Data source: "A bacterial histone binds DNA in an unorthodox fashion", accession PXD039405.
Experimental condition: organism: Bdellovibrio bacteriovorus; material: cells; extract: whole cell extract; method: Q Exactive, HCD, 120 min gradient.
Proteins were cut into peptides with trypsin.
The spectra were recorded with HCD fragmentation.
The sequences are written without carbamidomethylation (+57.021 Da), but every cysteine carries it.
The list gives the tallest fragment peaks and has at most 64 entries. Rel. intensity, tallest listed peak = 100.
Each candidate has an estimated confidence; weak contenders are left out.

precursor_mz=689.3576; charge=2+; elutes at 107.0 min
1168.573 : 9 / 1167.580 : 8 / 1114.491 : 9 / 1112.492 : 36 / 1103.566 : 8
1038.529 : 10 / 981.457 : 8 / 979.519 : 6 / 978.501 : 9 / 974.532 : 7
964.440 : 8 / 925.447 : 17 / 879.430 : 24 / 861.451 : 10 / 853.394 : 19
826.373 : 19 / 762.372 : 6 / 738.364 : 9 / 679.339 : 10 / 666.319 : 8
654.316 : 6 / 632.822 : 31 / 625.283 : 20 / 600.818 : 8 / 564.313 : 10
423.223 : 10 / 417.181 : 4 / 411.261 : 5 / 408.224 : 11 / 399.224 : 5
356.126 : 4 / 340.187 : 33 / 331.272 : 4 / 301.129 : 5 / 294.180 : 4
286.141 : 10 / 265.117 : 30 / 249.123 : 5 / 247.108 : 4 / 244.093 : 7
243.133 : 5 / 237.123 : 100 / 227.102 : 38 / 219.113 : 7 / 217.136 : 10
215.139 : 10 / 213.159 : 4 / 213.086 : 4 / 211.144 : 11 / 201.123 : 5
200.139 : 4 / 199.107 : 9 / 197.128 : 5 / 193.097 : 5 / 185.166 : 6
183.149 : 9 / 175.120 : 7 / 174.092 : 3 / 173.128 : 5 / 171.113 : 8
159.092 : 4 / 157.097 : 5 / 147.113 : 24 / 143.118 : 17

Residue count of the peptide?
A total of 12 residues.

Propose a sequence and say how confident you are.
IPELVM[Oxidation]DGVNFK
Match confidence: very high
Other possibilities: nothing close

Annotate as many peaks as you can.
147.113 is y1 | 183.149 is a2 | 211.144 is b2 | 294.180 is y2 | 340.187 is b3 | 408.224 is y3 | 564.313 is y5 | 600.818 is y11-CH4SO(2+) | 632.822 is y11(2+) | 679.339 is y6 | 826.373 is y7 | 861.451 is y8-CH4SO | 925.447 is y8 | 974.532 is y9-CH4SO | 1038.529 is y9 | 1103.566 is y10-CH4SO | 1167.580 is y10 | 1168.573 is y10 13C
Probably co-isolated: TYMQDLSDFEK (2+), giving 265.117 is b2 | 423.223 is y3 | 625.283 is y5 | 738.364 is y6 | 853.394 is y7 | 981.457 is y8 | 1112.492 is y9